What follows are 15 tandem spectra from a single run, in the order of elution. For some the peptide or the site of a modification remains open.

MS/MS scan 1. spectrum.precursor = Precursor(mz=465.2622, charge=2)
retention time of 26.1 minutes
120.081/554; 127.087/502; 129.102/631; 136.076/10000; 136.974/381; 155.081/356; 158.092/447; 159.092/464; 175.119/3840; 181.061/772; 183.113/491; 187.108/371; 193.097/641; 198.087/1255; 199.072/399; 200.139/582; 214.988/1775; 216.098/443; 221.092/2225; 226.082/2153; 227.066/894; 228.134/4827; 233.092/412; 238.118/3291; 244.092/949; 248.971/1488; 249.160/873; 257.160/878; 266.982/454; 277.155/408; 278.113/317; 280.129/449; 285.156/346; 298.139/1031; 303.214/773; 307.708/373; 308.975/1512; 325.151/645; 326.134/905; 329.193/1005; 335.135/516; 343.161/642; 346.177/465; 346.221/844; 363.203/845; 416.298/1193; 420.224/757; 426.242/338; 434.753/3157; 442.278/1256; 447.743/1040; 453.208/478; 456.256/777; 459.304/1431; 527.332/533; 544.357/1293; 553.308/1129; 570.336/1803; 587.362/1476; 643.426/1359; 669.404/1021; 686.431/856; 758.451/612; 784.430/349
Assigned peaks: {"158.092": "y1-NH3+", "175.119": "y1+", "216.098": "a2+", "226.082": "b2-H2O+", "227.066": "b2-NH3+", "244.092": "b2+", "325.151": "b3-H2O+", "326.134": "b3-NH3+", "329.193": "y2-NH3+", "343.161": "b3+", "346.221": "y2+", "442.278": "y3-NH3+", "453.208": "b4-H2O+", "456.256": "p-H2O++", "459.304": "y3+", "570.336": "y4-NH3+", "587.362": "y4+", "669.404": "y5-NH3+", "686.431": "y5+", "784.430": "y6-NH3+"}
Hits:
* QDVQLK[+43.0058]R 90%

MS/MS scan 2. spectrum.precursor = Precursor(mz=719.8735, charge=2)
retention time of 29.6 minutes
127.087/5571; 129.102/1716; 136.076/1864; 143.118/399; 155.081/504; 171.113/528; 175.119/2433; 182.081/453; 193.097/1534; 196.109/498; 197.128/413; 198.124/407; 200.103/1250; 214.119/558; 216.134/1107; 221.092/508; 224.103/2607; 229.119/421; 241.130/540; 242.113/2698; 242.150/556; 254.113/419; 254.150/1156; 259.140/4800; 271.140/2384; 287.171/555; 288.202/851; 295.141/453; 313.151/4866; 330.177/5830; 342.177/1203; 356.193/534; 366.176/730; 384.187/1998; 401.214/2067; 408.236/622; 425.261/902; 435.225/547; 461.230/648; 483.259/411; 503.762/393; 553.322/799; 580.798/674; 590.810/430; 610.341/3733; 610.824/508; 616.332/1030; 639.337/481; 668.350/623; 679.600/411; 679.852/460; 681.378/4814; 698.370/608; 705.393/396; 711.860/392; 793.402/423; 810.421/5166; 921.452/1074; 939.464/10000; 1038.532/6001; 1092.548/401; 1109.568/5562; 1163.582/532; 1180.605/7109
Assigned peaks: {"143.118": "internal-AV-CO", "171.113": "internal-AV", "175.119": "y1+", "229.119": "internal-VE", "241.130": "b2-H2O+", "242.113": "b2-NH3+", "242.150": "internal-AAV", "259.140": "b2+", "288.202": "y2+", "313.151": "b3-NH3+", "330.177": "b3+", "384.187": "b4-NH3+", "401.214": "b4+", "408.236": "y3-NH3+", "425.261": "y3+", "461.230": "y9-H2O++", "483.259": "b5-NH3+", "553.322": "y5+", "590.810": "y12++", "610.341": "y6+", "681.378": "y7+", "793.402": "y8-NH3+", "810.421": "y8+", "921.452": "y9-H2O+", "939.464": "y9+", "1038.532": "y10+", "1092.548": "y11-NH3+", "1109.568": "y11+", "1163.582": "y12-NH3+", "1180.605": "y12+"}
Hits:
* SK[+43.0058]AAVEEAGGAHLR 85%

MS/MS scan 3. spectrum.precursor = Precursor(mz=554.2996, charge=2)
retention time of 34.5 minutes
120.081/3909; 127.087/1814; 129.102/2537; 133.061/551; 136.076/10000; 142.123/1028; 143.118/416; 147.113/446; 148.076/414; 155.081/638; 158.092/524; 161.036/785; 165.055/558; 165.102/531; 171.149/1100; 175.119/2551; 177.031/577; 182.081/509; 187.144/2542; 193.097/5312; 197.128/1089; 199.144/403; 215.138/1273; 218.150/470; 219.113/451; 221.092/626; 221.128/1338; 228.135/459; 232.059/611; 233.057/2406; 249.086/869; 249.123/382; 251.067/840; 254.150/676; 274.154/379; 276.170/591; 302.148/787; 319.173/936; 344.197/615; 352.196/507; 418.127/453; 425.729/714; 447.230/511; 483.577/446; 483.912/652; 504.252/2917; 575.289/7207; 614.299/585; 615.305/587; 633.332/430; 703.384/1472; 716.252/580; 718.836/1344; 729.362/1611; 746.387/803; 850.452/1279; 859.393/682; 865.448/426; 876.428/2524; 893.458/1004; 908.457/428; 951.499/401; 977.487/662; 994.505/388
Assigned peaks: {"120.081": "immonium F", "158.092": "y1-NH3+", "175.119": "y1+", "187.144": "a2+", "197.128": "b2-H2O+", "215.138": "b2+", "302.148": "y3-NH3+", "319.173": "y3+", "344.197": "b3-H2O+", "447.230": "y4+", "504.252": "y5+", "575.289": "y6+", "729.362": "y7-NH3+", "746.387": "y7+", "876.428": "y8-NH3+", "893.458": "y8+", "977.487": "y9-NH3+", "994.505": "y9+"}
Hits:
* ITFK[+43.0058]AGQGSR 85%

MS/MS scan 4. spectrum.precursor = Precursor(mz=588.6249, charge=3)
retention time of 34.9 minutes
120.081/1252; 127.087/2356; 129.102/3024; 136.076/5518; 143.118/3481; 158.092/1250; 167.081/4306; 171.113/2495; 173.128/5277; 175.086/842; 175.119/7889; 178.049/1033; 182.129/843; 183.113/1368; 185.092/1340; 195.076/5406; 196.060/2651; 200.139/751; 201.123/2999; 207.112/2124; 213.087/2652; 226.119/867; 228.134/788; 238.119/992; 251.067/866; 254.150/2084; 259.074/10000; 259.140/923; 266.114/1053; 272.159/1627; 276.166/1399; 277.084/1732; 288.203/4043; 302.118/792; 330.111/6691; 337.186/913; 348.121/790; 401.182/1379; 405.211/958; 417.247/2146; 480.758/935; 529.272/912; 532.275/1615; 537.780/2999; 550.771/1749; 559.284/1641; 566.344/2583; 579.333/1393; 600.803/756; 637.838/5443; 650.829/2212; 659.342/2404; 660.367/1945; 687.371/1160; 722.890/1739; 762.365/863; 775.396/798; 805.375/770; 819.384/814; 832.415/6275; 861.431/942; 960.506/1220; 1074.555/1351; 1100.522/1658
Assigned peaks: -
Hits: no reliable match

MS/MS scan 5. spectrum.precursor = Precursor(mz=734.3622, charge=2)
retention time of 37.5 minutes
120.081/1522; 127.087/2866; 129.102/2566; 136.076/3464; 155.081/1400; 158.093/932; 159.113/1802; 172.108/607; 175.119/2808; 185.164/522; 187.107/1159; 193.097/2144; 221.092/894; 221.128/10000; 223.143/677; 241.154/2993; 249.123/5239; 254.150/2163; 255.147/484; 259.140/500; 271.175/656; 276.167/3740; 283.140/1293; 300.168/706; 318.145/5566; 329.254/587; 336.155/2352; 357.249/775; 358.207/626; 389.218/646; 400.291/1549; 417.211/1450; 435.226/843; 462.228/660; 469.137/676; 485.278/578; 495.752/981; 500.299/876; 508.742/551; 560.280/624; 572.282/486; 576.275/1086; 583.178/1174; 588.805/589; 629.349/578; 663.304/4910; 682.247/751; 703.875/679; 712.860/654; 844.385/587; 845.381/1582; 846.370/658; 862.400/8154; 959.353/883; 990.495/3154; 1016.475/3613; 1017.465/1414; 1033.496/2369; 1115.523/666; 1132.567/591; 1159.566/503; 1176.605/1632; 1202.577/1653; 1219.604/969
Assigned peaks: {"120.081": "immonium F", "158.093": "y1-NH3+", "159.113": "internal-SV-CO", "175.119": "y1+", "187.107": "internal-SV", "221.128": "a2+", "249.123": "b2+", "259.140": "y2-NH3+", "271.175": "internal-VK[+43.0058]", "276.167": "y2+", "300.168": "internal-K[+43.0058]Q", "318.145": "b3-H2O+", "336.155": "b3+", "358.207": "internal-SVK[+43.0058]", "417.211": "b4-H2O+", "435.226": "b4+", "462.228": "y4+", "508.742": "y9-NH3++", "576.275": "y5+", "663.304": "y6+", "844.385": "y8-H2O+", "845.381": "y8-NH3+", "862.400": "y8+", "1016.475": "y9-NH3+", "1033.496": "y9+", "1132.567": "y10+", "1202.577": "y11-NH3+", "1219.604": "y11+"}
Hits:
* TFSVK[+43.0058]QASNGETR 90%

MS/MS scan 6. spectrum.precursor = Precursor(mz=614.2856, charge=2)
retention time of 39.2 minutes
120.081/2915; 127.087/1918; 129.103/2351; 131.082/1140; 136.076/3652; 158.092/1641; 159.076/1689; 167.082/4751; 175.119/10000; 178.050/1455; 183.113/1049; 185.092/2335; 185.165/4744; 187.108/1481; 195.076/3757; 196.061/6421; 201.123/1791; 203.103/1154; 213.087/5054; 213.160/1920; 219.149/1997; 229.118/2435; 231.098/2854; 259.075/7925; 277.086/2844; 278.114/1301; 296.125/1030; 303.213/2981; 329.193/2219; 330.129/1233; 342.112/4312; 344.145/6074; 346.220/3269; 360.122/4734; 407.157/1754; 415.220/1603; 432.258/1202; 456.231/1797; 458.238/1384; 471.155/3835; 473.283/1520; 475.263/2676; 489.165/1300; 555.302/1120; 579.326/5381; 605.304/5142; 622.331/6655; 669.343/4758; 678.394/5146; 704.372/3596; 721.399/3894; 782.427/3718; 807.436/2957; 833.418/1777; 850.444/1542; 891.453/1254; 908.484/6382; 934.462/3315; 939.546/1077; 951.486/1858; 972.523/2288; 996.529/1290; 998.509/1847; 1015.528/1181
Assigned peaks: {"120.081": "immonium F", "158.092": "y1-NH3+", "175.119": "y1+", "213.087": "b2-CH4SO+", "259.075": "b2-H2O+", "277.086": "b2+", "329.193": "y2-NH3+", "346.220": "y2+", "360.122": "b3-H2O+", "458.238": "y3-NH3+", "475.263": "y3+", "489.165": "b4-H2O+", "605.304": "y4-NH3+", "622.331": "y4+", "704.372": "y5-NH3+", "721.399": "y5+", "833.418": "y6-NH3+", "850.444": "y6+", "934.462": "y7-NH3+", "951.486": "y7+"}
Hits:
* EM[+15.9949]TEVFEK[+43.0058]R 90%

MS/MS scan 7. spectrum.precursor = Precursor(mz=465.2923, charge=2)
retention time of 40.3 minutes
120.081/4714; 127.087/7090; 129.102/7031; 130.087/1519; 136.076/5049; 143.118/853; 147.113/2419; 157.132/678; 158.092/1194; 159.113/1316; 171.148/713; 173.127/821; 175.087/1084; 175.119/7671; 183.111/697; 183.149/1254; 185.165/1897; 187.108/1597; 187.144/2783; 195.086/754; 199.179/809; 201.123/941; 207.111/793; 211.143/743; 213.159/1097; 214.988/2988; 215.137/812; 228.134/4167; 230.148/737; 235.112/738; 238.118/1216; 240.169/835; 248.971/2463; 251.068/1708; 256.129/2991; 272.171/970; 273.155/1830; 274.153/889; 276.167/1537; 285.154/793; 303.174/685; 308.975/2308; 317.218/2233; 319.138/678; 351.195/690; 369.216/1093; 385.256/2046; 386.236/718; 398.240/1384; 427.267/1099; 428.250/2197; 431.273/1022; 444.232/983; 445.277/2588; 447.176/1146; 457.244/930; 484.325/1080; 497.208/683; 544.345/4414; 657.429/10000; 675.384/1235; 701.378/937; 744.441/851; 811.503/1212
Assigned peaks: {"129.102": "y1-H2O+", "130.087": "y1-NH3+", "147.113": "y1+", "256.129": "b2-NH3+", "273.155": "b2+", "285.154": "internal-VQG", "317.218": "y3+", "369.216": "b3-NH3+", "386.236": "b3+", "398.240": "internal-LVQG", "427.267": "y4-H2O+", "428.250": "y4-NH3+", "445.277": "y4+", "544.345": "y5+", "657.429": "y6+", "811.503": "y7-NH3+"}
Hits:
* TK[+43.0058]LVQGLK 90%

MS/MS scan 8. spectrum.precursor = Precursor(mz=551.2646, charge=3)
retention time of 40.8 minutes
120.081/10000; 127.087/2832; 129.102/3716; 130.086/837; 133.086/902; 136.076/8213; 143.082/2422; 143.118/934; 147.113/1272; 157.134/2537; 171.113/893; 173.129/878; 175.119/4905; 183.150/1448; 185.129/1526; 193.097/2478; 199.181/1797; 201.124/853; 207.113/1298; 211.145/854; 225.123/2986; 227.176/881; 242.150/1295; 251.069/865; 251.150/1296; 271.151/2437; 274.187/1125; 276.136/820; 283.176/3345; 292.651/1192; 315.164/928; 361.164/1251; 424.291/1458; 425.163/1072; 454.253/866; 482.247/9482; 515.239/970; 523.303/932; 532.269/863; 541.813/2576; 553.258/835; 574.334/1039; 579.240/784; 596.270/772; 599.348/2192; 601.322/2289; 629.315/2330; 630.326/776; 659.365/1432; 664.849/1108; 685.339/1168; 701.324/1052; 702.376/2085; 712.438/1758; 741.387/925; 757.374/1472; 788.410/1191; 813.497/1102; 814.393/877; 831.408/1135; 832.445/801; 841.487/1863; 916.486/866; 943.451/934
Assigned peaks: {"120.081": "immonium F", "175.119": "y1+", "271.151": "b3+", "315.164": "b6++", "361.164": "y3-CH4SO+", "425.163": "y3+", "454.253": "a5+", "482.247": "b5+", "532.269": "y4-CH4SO+", "579.240": "y4-NH3+", "596.270": "y4+", "601.322": "a6+", "629.315": "b6+", "702.376": "y6-CH4SO+", "757.374": "b7+"}
Hits:
* RGGPNFQEGLK[+43.0058]CM[+15.9949]R 40%

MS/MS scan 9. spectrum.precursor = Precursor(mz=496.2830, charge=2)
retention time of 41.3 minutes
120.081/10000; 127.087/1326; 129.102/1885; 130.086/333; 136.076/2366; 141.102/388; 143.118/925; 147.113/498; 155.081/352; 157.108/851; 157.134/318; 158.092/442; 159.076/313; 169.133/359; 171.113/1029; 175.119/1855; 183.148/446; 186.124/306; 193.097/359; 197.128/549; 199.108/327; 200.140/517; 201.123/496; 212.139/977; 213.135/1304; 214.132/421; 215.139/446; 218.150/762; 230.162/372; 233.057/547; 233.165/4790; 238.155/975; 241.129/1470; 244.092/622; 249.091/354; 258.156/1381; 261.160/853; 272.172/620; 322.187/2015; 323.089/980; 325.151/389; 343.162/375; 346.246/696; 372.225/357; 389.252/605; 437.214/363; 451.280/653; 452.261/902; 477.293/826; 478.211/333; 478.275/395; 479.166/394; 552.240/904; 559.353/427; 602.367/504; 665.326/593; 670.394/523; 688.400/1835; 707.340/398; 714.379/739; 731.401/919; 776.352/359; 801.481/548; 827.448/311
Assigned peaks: {"120.081": "immonium F", "129.102": "y1-H2O+", "130.086": "y1-NH3+", "147.113": "y1+", "200.140": "y2-H2O+", "201.123": "y2-NH3+", "218.150": "y2+", "233.165": "a2+", "261.160": "b2+", "325.151": "internal-ENV-H2O", "343.162": "internal-ENV", "372.225": "y3-NH3+", "389.252": "y3+", "602.367": "y5+", "714.379": "y6-NH3+", "731.401": "y6+", "827.448": "b7-H2O+"}
Hits:
* FLENVK[+43.0058]AK 45%
* [+43.0058]-FLENVKAK 25%
Same sequence; the site is what is uncertain.

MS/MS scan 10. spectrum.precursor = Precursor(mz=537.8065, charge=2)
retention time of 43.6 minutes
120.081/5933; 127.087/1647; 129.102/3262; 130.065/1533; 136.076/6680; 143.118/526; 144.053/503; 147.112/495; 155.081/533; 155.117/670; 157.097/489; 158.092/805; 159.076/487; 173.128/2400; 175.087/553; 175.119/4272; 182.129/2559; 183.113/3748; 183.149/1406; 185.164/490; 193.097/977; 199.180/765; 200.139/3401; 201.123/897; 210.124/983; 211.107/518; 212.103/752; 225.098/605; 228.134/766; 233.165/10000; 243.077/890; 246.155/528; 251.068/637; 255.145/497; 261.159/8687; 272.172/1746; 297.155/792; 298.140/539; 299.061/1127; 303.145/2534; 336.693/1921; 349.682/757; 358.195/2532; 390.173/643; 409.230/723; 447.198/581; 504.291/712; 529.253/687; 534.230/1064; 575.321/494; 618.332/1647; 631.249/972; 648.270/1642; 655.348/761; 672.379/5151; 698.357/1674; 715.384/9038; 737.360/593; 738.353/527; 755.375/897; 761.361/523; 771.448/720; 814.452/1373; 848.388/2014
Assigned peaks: {"120.081": "immonium F", "158.092": "y1-NH3+", "175.119": "y1+", "212.103": "internal-PN", "233.165": "a2+", "246.155": "y2+", "261.159": "b2+", "349.682": "y6-NH3++", "358.195": "y6++", "504.291": "y4+", "618.332": "y5+", "698.357": "y6-NH3+", "715.384": "y6+", "814.452": "y7+"}
Hits:
* LFVPNSK[+43.0058]AR 90%

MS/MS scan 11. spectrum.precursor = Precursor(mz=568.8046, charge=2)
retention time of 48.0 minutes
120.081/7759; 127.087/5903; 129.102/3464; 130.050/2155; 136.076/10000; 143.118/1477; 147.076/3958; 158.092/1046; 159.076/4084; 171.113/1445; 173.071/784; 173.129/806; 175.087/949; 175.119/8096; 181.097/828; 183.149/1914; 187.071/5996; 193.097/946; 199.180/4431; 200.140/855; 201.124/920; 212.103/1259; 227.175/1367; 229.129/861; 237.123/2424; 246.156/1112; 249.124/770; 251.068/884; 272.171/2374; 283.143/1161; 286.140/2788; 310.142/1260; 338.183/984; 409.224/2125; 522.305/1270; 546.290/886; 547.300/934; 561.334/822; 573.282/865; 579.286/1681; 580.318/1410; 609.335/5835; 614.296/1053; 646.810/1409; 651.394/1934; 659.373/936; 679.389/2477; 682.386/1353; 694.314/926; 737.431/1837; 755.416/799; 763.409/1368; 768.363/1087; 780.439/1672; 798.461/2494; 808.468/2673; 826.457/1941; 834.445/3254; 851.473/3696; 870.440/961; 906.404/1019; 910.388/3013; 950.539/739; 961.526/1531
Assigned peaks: {"136.076": "immonium Y", "158.092": "y1-NH3+", "159.076": "a2+", "175.119": "y1+", "187.071": "b2+", "229.129": "y2-NH3+", "246.156": "y2+", "286.140": "b3+", "409.224": "y3+", "522.305": "y4+", "609.335": "y5+", "763.409": "y6-NH3+", "780.439": "y6+", "834.445": "y7-NH3+", "851.473": "y7+", "950.539": "y8+"}
Hits:
* DAVAK[+43.0058]SLYAR 90%

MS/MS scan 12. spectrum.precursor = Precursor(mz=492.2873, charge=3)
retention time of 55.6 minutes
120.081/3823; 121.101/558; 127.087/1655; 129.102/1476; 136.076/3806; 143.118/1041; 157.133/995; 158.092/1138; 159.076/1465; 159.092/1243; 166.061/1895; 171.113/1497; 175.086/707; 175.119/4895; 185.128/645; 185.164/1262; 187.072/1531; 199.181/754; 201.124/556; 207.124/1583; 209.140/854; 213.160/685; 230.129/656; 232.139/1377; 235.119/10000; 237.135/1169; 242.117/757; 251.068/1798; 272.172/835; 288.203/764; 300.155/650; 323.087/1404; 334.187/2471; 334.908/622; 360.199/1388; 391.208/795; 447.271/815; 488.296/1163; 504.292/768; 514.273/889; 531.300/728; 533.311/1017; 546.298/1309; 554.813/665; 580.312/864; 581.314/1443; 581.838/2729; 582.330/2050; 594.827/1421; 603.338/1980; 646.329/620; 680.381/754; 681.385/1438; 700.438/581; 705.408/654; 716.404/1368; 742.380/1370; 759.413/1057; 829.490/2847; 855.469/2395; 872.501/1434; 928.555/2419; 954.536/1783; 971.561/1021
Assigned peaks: {"143.118": "a2+", "158.092": "y1-NH3+", "171.113": "b2+", "175.119": "y1+", "232.139": "y2+", "334.187": "internal-VPH", "360.199": "y3+", "391.208": "internal-GVPH", "447.271": "internal-PHVL", "504.292": "b5+", "514.273": "y4-NH3+", "531.300": "y4+", "546.298": "y9-NH3++", "554.813": "y9++", "594.827": "y10-NH3++", "603.338": "y10++", "646.329": "y5+", "681.385": "y12++", "742.380": "y6-NH3+", "759.413": "y6+", "855.469": "y7-NH3+", "872.501": "y7+", "954.536": "y8-NH3+", "971.561": "y8+"}
Hits:
* LGVPHVLLDK[+43.0058]QGR 90%

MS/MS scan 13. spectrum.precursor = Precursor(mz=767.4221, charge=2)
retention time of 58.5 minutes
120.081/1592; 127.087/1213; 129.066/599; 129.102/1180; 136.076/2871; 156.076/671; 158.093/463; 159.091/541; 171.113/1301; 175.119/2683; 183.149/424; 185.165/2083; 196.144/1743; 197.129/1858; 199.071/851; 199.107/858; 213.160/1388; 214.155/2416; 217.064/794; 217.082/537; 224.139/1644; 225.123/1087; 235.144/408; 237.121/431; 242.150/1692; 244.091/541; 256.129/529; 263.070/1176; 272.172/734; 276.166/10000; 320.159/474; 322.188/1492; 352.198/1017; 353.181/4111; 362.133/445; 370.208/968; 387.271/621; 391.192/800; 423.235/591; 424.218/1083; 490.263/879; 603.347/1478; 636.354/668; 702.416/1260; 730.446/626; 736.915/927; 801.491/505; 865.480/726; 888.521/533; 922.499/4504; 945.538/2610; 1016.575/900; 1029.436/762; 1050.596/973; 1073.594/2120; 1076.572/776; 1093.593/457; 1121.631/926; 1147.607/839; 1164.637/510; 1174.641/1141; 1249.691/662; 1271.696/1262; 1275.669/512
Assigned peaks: {"136.076": "immonium Y", "158.093": "y1-NH3+", "175.119": "y1+", "185.165": "internal-VI-CO", "199.071": "internal-DT-H2O", "213.160": "internal-VI", "214.155": "a2+", "217.082": "internal-DT", "224.139": "b2-H2O+", "225.123": "b2-NH3+", "242.150": "b2+", "276.166": "y2+", "320.159": "internal-GYV", "352.198": "b3-H2O+", "353.181": "b3-NH3+", "370.208": "b3+", "391.192": "y3+", "423.235": "b4-H2O+", "424.218": "b4-NH3+", "490.263": "y4+", "603.347": "y5+", "702.416": "y6+", "865.480": "y7+", "922.499": "y8+", "1076.572": "y9-NH3+", "1093.593": "y9+", "1147.607": "y10-NH3+", "1164.637": "y10+", "1275.669": "y11-NH3+"}
Hits:
* QLQAK[+43.0058]GYVIVDTR 90%

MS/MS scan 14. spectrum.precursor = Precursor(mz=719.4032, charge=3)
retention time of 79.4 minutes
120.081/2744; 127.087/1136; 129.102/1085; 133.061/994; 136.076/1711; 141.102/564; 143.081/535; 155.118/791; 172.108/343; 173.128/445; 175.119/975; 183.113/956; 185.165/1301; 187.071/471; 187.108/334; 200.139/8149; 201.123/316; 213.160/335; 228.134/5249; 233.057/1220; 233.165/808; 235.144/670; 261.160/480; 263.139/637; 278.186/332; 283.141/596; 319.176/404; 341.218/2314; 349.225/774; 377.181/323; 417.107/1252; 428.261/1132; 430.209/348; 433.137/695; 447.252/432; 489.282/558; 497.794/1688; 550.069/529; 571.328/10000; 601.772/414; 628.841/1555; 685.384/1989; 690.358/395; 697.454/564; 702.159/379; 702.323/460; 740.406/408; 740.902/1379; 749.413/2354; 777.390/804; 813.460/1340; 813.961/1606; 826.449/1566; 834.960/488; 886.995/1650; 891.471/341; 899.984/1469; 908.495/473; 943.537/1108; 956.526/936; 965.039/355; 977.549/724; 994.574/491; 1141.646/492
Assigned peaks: {"120.081": "immonium F", "175.119": "y1+", "200.139": "a2+", "228.134": "b2+", "233.165": "internal-LF-CO", "261.160": "internal-LF", "319.176": "internal-FK[+43.0058]", "341.218": "b3+", "349.225": "y6++", "428.261": "y4+", "489.282": "y9-NH3++", "497.794": "y9++", "571.328": "y10++", "628.841": "y11++", "685.384": "y12++", "740.406": "y13-H2O++", "740.902": "y13-NH3++", "749.413": "y13++", "826.449": "y14-NH3++", "834.960": "y14++", "899.984": "y15-NH3++", "908.495": "y15++", "956.526": "y16-NH3++", "965.039": "y16++", "977.549": "y9-NH3+", "994.574": "y9+", "1141.646": "y10+"}
Hits:
* NILFK[+43.0058]QLDFPAEIRPVGR 85%

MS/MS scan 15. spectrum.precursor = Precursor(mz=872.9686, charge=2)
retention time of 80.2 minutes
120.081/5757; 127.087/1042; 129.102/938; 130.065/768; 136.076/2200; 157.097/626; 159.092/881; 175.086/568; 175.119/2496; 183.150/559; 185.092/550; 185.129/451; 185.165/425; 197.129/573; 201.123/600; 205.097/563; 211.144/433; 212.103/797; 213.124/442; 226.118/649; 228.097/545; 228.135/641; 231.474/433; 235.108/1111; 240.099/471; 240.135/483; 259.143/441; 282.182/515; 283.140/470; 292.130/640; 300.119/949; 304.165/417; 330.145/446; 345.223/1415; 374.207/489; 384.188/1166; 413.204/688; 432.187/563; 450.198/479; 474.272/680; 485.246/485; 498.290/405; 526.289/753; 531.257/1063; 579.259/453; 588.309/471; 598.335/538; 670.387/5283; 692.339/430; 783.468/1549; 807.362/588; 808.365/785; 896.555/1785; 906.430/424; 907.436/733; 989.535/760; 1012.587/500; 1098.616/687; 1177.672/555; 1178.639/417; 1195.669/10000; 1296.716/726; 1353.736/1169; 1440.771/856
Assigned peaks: {"120.081": "immonium F", "129.102": "a2+", "157.097": "b2+", "175.119": "y1+", "183.150": "internal-LP-CO", "185.092": "internal-PS", "197.129": "internal-PV", "205.097": "internal-GF", "211.144": "internal-LP", "235.108": "internal-FS", "292.130": "internal-GFS", "300.119": "internal-PSD", "304.165": "b3+", "345.223": "y3+", "413.204": "internal-PSDL", "474.272": "y4+", "526.289": "internal-PSDLL", "531.257": "b6-H2O+", "598.335": "y11++", "670.387": "y6+", "783.468": "y7+", "896.555": "y8+", "1098.616": "y10+", "1178.639": "y11-NH3+", "1195.669": "y11+", "1296.716": "y12+", "1353.736": "y13+", "1440.771": "y14+"}
Hits:
* VGFSGTPSDLLPVELGR via the M+1 peak 99%

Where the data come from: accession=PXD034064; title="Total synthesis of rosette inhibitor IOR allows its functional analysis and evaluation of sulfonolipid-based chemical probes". The protease used was trypsin.